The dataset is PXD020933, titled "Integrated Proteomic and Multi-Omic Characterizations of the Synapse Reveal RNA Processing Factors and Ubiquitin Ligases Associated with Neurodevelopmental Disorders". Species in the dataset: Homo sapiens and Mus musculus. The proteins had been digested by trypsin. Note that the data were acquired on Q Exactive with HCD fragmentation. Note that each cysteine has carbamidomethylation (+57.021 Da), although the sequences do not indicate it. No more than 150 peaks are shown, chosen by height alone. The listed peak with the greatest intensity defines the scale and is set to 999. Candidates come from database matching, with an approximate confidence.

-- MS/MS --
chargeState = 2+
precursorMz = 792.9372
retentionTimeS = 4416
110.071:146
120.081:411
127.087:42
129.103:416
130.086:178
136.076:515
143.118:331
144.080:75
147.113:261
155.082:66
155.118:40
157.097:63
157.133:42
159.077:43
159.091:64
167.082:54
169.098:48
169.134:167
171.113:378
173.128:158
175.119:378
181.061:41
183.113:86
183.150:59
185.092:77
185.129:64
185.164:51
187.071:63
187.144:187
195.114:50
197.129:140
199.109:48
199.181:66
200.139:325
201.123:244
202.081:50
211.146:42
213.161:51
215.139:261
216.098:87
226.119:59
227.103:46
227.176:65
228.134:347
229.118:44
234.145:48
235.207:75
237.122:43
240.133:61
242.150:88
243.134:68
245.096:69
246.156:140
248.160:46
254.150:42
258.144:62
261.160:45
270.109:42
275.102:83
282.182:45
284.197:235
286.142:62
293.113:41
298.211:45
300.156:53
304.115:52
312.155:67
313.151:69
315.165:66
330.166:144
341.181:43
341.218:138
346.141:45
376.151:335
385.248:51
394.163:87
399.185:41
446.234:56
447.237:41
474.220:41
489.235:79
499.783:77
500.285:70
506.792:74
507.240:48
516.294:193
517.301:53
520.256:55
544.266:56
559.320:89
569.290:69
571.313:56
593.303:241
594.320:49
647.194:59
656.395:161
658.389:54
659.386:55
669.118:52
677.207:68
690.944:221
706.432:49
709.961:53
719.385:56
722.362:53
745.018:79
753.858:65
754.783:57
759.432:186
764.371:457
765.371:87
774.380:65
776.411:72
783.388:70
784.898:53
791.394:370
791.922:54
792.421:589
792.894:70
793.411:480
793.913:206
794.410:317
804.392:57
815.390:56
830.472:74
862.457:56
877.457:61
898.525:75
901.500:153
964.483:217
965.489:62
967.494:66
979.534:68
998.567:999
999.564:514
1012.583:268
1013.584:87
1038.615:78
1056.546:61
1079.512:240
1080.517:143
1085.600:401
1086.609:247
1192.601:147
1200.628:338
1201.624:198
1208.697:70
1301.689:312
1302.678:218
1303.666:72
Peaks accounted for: y1 +R (175.119); y2 +A (246.156); y4 +AE (446.234); y5 +L (559.320); y6 +V (658.389); y7 +T (759.432); y8 +A (830.472); y9 +A (901.500); y10 +P (998.567); y10++ (499.783); y11 +S (1085.600); y12 +D (1200.628); y13 +T (1301.689); b2 +GL (171.113); b3 +L (284.197); b4 +T (385.248); b6-H2O (569.290); a2 (143.118); int(PAA) (240.133); int(TDS) (304.115); int(LTD-H2O) (312.155); int(LTD) (330.166); int(PAAT) (341.181); y10++ 13C (500.285); y10 13C (999.564); y11 13C (1086.609); y12 13C (1201.624)
Peptide: GLLTDSPAATVLAEAR
Assignment confidence: 0.99
PTMs: none
Elemental formula: C68H117N19O24
Monoisotopic mass: 1583.8519 Da
Share of listed intensity explained: 29%
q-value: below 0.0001
Measured neutral mass: 1583.860 Da
Stretches of unproven order: G1-L2, A13-E14